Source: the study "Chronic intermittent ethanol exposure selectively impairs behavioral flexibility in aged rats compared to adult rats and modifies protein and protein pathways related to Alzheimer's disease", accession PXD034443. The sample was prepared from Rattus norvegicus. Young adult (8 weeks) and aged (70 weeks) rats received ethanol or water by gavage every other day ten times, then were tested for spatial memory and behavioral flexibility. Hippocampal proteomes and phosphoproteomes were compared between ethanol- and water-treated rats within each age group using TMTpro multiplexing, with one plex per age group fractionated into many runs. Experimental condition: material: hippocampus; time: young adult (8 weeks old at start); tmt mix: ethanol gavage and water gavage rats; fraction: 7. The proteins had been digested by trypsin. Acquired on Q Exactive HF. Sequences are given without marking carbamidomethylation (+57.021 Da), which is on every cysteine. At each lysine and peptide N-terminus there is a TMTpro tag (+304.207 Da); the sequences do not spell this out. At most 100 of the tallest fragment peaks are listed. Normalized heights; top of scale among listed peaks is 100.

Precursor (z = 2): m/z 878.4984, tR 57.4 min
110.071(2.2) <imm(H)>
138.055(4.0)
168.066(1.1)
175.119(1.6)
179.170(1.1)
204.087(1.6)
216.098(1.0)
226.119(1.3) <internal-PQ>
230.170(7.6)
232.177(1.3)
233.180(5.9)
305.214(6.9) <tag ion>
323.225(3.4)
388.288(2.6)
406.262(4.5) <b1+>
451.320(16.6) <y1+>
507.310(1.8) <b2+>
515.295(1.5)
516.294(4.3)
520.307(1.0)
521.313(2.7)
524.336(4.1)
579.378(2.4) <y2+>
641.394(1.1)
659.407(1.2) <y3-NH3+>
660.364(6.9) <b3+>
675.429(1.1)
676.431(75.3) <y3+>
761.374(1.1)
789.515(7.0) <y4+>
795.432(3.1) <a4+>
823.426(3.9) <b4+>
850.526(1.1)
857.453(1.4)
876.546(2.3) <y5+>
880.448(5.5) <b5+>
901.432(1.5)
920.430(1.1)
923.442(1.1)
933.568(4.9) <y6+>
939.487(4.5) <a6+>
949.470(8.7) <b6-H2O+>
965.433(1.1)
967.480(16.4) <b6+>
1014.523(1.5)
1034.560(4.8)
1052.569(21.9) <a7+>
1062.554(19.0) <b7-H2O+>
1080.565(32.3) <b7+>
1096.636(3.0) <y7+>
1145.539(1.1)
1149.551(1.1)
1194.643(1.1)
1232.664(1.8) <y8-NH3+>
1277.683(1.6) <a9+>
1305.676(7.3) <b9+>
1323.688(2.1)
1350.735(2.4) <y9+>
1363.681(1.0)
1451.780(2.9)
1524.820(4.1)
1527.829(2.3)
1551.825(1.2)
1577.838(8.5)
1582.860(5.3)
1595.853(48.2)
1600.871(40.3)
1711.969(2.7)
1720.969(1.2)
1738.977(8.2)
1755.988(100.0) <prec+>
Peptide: TTH[+15.9949]YGSLPQK 0.90
Calculated mass: 1754.9812 Da
Precursor mass error: +0.6 ppm
Intensity explained: 65%
Cleavages seen: 9 of 9
Protein's organism: Rattus norvegicus